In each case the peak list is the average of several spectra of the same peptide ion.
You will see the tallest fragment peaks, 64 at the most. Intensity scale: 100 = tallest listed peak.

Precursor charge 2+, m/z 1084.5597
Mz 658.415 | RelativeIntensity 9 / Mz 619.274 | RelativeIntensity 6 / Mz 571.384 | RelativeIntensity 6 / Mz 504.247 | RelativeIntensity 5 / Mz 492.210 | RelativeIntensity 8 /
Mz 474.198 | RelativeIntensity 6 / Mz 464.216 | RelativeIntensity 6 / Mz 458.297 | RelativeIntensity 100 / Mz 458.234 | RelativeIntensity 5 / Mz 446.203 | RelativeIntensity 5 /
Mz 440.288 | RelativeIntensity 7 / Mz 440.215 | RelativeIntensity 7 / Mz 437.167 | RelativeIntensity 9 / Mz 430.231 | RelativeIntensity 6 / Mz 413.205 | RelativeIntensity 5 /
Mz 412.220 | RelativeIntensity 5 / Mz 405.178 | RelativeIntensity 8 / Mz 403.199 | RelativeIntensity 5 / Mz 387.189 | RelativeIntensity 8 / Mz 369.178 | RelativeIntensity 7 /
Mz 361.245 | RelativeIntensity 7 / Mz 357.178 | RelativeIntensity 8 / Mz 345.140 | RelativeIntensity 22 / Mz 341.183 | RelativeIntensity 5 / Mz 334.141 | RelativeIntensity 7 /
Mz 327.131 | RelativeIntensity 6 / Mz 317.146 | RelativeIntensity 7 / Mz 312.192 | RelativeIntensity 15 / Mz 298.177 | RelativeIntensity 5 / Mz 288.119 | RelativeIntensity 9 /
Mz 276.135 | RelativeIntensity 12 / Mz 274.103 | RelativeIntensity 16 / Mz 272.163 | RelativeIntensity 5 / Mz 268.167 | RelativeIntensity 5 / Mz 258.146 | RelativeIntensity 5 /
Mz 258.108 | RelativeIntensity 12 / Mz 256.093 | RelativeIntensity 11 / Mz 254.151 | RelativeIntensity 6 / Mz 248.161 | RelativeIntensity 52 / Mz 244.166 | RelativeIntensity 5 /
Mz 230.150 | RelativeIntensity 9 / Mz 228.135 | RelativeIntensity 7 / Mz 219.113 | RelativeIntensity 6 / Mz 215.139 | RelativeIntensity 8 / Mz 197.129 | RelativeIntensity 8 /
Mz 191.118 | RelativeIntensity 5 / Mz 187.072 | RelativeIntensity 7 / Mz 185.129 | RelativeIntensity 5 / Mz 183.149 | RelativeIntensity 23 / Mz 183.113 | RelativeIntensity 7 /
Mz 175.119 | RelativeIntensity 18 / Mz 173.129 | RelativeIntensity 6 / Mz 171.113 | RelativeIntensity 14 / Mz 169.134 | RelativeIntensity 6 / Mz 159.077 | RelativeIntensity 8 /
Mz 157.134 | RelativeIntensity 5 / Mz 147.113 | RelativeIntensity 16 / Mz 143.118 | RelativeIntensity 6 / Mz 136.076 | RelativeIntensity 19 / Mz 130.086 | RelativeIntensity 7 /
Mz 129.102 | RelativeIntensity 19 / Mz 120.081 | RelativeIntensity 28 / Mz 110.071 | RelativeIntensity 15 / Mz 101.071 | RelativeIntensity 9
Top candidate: IGTDAFQEVDTYGISIPITK
How sure: 0.99
Other contenders: none found
Chemical formula: C98H154N22O33 | From protein: Acetolactate synthase isozyme 1 large subunit (ilvB, P08142) | Species: Escherichia coli | Residues the ladder does not order: I1-G2, A5-I14
Fragment matches: 147.113 [y(1)], 248.161 [y(2)], 361.245 [y(3)], 458.297 [y(4)], 571.384 [y(5)], 658.415 [y(6)], 171.113 [b(2)], 272.163 [b(3)], 387.189 [b(4)], 129.102 [y(1)-H2O], 130.086 [y(1)-NH3], 230.150 [y(2)-H2O], 440.288 [y(4)-H2O], 254.151 [b(3)-H2O], 369.178 [b(4)-H2O], 440.215 [b(5)-H2O], 143.118 [a(2)], 244.166 [a(3)], 159.077 [internal GT], 187.072 [internal DA], 191.118 [internal AF-CO], 197.129 [internal IT-H2O], 215.139 [internal IT], 219.113 [internal AF], 256.093 [internal GTD-H2O], 258.108 [internal QE], 258.146 [internal GIS], 274.103 [internal GTD], 276.135 [internal FQ], 288.119 [internal TDA], 298.177 [internal SIP], 312.192 [internal PIT], 334.141 [internal DAF], 345.140 [internal GTDA], 357.178 [internal QEV], 405.178 [internal FQE], 437.167 [internal DTYG], 504.247 [internal FQEV], 101.071 [Q immonium], 120.081 [F immonium], 136.076 [Y immonium]

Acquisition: The material is from Escherichia coli. Fragmentation was done with HCD.